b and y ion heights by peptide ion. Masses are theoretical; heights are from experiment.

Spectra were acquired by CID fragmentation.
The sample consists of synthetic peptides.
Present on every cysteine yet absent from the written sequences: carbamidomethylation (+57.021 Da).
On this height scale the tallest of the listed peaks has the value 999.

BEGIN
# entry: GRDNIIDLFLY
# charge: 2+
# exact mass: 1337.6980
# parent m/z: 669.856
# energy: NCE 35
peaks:
214.130 3 (b2); 295.165 190 (y2); 329.157 12 (b3); 335.188 1 (b6 2+); 392.701 5 (b7 2+);
442.234 76 (y3); 443.200 38 (b4); 449.243 49 (b8 2+); 522.777 537 (b9 2+); 555.318 39 (y4);
556.284 162 (b5); 579.319 999 (b10 2+); 641.346 109 (y10 2+); 670.345 3 (y5); 783.429 32 (y6);
784.395 79 (b7); 896.513 8 (y7); 897.479 217 (b8); 1010.556 16 (y8); 1044.547 564 (b9);
1125.583 2 (y9); 1157.631 92 (b10)
END

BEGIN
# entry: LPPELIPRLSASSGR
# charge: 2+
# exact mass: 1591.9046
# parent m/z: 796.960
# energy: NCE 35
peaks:
232.140 10 (y2); 308.197 14 (b3); 319.172 22 (y3); 339.182 20 (y7 2+); 406.204 63 (y4);
417.233 11 (y8 2+); 437.239 162 (b4); 465.759 55 (y9 2+); 477.242 47 (y5); 515.326 13 (b9 2+);
522.301 166 (y10 2+); 550.324 287 (b5); 564.274 82 (y6); 578.844 903 (y11 2+); 594.361 42 (b11 2+);
643.365 69 (y12 2+); 663.408 260 (b6); 677.358 115 (y7); 681.393 53 (b13 2+); 691.891 620 (y13 2+);
740.418 999 (y14 2+); 760.460 66 (b7); 833.459 61 (y8); 916.561 100 (b8); 930.512 224 (y9);
1029.646 47 (b9); 1043.596 49 (y10); 1116.678 61 (b10); 1156.680 36 (y11); 1187.715 47 (b11);
1274.747 33 (b12); 1285.722 82 (y12); 1361.779 25 (b13); 1382.775 97 (y13); 1418.800 224 (b14);
1479.828 9 (y14)
END

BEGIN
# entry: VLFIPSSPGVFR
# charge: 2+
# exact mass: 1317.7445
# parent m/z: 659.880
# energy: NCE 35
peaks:
213.160 37 (b2); 322.187 15 (y2); 360.228 230 (b3); 375.201 8 (y7 2+); 421.256 12 (y3);
423.727 72 (y8 2+); 473.312 272 (b4); 478.277 10 (y4); 480.269 45 (y9 2+); 553.803 69 (y10 2+);
570.365 53 (b5); 575.330 70 (y5); 610.345 42 (y11 2+); 657.397 1 (b6); 744.429 61 (b7);
749.394 24 (y7); 841.482 12 (b8); 846.447 999 (y8); 898.503 6 (b9); 959.531 56 (y9);
997.572 16 (b10); 1106.599 68 (y10); 1144.640 12 (b11); 1219.683 2 (y11)
END

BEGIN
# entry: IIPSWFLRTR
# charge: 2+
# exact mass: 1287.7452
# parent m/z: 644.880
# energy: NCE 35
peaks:
227.175 15 (b2); 276.167 11 (y2); 324.228 1 (b3); 346.714 4 (y5 2+); 411.260 4 (b4);
432.268 9 (y3); 439.753 27 (y6 2+); 483.269 6 (y7 2+); 507.300 8 (b8 2+); 531.796 999 (y8 2+);
545.352 20 (y4); 588.338 56 (y9 2+); 597.340 11 (b5); 692.420 25 (y5); 744.408 6 (b6);
857.492 3 (b7); 878.500 14 (y6); 965.532 11 (y7); 1013.593 18 (b8); 1062.584 118 (y8);
1114.641 28 (b9); 1175.668 1 (y9)
END

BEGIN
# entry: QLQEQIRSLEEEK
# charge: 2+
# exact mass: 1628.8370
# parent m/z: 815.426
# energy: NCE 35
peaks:
242.150 33 (b2); 276.155 301 (y2); 370.208 117 (b3); 405.198 298 (y3); 448.751 11 (b7 2+);
492.267 37 (b8 2+); 499.251 118 (b4); 502.275 59 (y8 2+); 534.241 274 (y4); 548.809 27 (b9 2+);
566.304 188 (y9 2+); 613.330 108 (b10 2+); 627.310 61 (b5); 630.825 83 (y10 2+); 647.325 144 (y5);
677.852 199 (b11 2+); 694.854 626 (y11 2+); 734.357 537 (y6); 740.394 261 (b6); 742.373 618 (b12 2+);
751.396 423 (y12 2+); 890.458 601 (y7); 896.495 235 (b7); 983.527 98 (b8); 1003.542 400 (y8);
1096.611 423 (b9); 1131.600 387 (y9); 1225.654 838 (b10); 1260.643 381 (y10); 1354.696 999 (b11);
1388.702 296 (y11); 1483.739 510 (b12); 1501.786 97 (y12)
END

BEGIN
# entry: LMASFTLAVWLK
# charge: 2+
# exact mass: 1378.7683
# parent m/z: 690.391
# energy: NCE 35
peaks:
245.132 70 (b2); 260.197 112 (y2); 316.169 55 (b3); 365.237 41 (y6 2+); 403.201 121 (b4);
446.276 178 (y3); 489.295 39 (y8 2+); 532.811 122 (y9 2+); 545.345 216 (y4); 550.269 71 (b5);
568.329 123 (y10 2+); 616.382 231 (y5); 633.849 999 (y11 2+); 651.317 173 (b6); 729.466 22 (y6);
764.401 122 (b7); 830.513 103 (y7); 835.438 17 (b8); 934.507 188 (b9); 977.582 34 (y8);
1064.614 146 (y9); 1120.586 50 (b10); 1135.651 82 (y10); 1233.670 185 (b11)
END

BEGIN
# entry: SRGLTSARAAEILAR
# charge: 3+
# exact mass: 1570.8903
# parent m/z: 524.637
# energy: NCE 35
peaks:
151.085 1 (b3 2+); 175.119 88 (y1); 180.124 1 (y3 2+); 236.666 2 (y4 2+); 244.140 43 (b2);
246.156 21 (y2); 258.150 1 (b5 2+); 301.162 7 (b3); 301.187 7 (y5 2+); 336.706 5 (y6 2+);
337.185 5 (b7 2+); 359.240 63 (y3); 414.246 25 (b4); 415.236 176 (b8 2+); 450.275 30 (y8 2+);
450.754 30 (b9 2+); 472.324 282 (y4); 485.793 67 (y9 2+); 486.273 67 (b10 2+); 529.309 20 (y10 2+);
550.794 267 (b11 2+); 579.833 190 (y11 2+); 601.367 125 (y5); 602.326 66 (b6); 607.336 318 (b12 2+);
636.375 91 (y12 2+); 663.878 511 (b13 2+); 664.886 999 (y13 2+); 672.404 155 (y6); 673.363 112 (b7);
699.397 342 (b14 2+); 743.441 180 (y7); 829.464 3 (b8); 900.501 1 (b9); 970.579 6 (y9);
971.538 2 (b10); 1100.581 1 (b11); 1158.659 1 (y11); 1213.665 2 (b12)
END

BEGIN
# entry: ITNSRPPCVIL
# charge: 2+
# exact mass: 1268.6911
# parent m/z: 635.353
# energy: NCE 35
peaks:
215.139 10 (b2); 245.186 47 (y2); 329.182 3 (b3); 344.254 4 (y3); 416.214 8 (b4);
463.729 17 (b8 2+); 471.266 1 (y8 2+); 513.263 318 (b9 2+); 528.287 35 (y9 2+); 569.805 999 (b10 2+);
572.315 369 (b5); 578.811 17 (y10 2+); 601.338 11 (y5); 669.368 8 (b6); 698.391 375 (y6);
766.421 1 (b7); 854.492 23 (y7); 926.451 27 (b8); 941.524 20 (y8); 1025.520 215 (b9);
1055.567 58 (y9); 1138.604 11 (b10); 1156.614 4 (y10)
END